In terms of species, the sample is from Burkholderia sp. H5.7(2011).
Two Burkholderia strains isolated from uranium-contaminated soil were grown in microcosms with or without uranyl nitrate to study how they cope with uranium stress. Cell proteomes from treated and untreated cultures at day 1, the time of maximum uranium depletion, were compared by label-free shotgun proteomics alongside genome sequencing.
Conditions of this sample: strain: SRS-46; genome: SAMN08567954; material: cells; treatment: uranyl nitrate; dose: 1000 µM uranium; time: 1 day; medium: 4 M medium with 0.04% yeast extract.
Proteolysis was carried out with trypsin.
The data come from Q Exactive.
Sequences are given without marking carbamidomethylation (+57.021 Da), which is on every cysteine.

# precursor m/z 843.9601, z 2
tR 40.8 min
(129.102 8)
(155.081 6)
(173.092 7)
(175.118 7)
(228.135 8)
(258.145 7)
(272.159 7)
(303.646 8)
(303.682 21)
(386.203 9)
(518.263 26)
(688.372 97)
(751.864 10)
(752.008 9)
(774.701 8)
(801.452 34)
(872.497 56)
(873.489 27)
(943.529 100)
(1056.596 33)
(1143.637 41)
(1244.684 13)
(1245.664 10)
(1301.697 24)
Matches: {"TGLNGTSIAAIGITNQR": 0.99}
Modified residues: none
Elemental formula: C70H123N23O25
Bond coverage: 11 of 16
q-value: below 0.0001
Order taken from the database: T1-L3, G12-I13, T14-Q16
Identified fragments: 175.12 is y1; 518.26 is y4; 688.37 is y6; 801.45 is y7; 872.50 is y8; 943.53 is y9; 1056.60 is y10; 1143.64 is y11; 1244.68 is y12; 1301.70 is y13; 272.16 is b3; 386.20 is b4